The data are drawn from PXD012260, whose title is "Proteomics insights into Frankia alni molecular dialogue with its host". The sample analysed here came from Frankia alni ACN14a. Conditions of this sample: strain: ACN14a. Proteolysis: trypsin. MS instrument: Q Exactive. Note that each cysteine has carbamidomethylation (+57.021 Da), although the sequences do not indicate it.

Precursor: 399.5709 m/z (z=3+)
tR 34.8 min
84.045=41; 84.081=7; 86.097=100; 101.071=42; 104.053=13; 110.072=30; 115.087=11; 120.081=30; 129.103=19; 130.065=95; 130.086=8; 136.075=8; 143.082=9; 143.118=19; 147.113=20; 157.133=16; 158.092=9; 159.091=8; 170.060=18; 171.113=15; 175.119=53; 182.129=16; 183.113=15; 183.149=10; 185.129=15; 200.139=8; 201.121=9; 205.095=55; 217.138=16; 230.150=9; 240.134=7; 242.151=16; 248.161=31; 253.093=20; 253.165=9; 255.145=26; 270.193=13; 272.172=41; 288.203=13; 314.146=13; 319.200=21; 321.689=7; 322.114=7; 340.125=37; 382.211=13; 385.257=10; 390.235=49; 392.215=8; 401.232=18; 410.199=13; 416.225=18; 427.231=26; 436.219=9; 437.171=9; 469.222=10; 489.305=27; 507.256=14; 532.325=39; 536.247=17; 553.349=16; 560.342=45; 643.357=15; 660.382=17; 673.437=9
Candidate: IAANGPLAVAATK (prob. 0.99)
Modifications: none; Elemental formula: C53H93N15O16; Theoretical neutral mass: 1195.6925 Da; Cleavages seen: 8 of 12; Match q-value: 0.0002; Source protein: Enoyl-CoA hydratase (FRAAL3799, Q0RJ70); Position in protein: 193-205; Measured neutral mass: 1195.691 Da
Peak assignments: y1 at 147.113; y2 at 248.161; y3 at 319.200; y4 at 390.235; y5 at 489.305; y6 at 560.342; b2 at 185.129; b5 at 427.231; y1-H2O at 129.103; y1-NH3 at 130.086; y2-H2O at 230.150; b6-NH3 at 507.256; a2 at 157.133; int(AVA) at 242.151; int(AANG) at 314.146; int(NGPL) at 382.211; Imm-K-NH3 at 84.081; Imm-L/I at 86.097